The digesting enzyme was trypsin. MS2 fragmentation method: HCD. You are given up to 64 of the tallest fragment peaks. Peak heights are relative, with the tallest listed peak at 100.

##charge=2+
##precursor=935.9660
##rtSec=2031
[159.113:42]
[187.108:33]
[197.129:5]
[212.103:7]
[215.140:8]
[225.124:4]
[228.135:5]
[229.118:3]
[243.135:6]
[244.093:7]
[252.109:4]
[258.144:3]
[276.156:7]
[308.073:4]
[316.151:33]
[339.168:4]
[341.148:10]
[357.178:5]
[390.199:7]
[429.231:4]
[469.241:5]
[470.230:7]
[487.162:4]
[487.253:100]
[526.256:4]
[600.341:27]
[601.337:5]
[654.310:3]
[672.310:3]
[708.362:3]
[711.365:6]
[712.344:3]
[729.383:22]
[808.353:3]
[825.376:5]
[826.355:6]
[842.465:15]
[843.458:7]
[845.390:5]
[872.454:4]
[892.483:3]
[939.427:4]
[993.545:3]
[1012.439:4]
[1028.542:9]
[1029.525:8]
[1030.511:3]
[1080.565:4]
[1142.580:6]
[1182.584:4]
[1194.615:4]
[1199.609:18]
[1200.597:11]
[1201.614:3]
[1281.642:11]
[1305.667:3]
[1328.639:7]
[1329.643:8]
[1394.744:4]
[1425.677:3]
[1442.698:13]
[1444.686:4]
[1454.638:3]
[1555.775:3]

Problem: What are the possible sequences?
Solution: SVELNEGNWIELPNEK
Estimated confidence: confident, 99%
Also possible: none found

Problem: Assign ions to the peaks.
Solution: y(4) (487.253) | a(2) (159.113) | b(3) (316.151) | b(2) (187.108) | y(5) (600.341) | y(6) (729.383) | y(10) (1199.609) | y(7) (842.465) | y(12) (1442.698) | int(PNE) (341.148) | y(8) (1028.542) | int(EL-CO) (215.140) | y(11) M+1 (1329.643) | y(4)-NH3 (470.230) | int(PN) (212.103) | y(3) (390.199) | y(2) (276.156) | y(11) (1328.639) | int(NE) (244.093) | int(EL) (243.135) | y(9) (1142.580) | b(8)-NH3 (826.355) | y(6)-H2O (711.365) | int(LN) (228.135) | b(8)-H2O (825.376) | y(4)-H2O (469.241) | int(ELN) (357.178) | int(ELN-H2O) (339.168) | b(4) (429.231) | int(EL-H2O) (225.124) | b(5)-NH3 (526.256) | y(10)-NH3 (1182.584) | b(9)-NH3 (1012.439) | b(6)-H2O (654.310) | y(13) (1555.775) | int(VE) (229.118) | y(12)-NH3 (1425.677) | y(2)-H2O (258.144) | y(6)-NH3 (712.344)

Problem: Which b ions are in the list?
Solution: b2, b3 and b4.

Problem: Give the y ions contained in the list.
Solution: y2, y3, y4, y5, y6, y7, y8, y9, y10, y11, y12 and y13.

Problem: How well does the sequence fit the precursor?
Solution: theoretical_mz=935.9627; error=+3.5 ppm.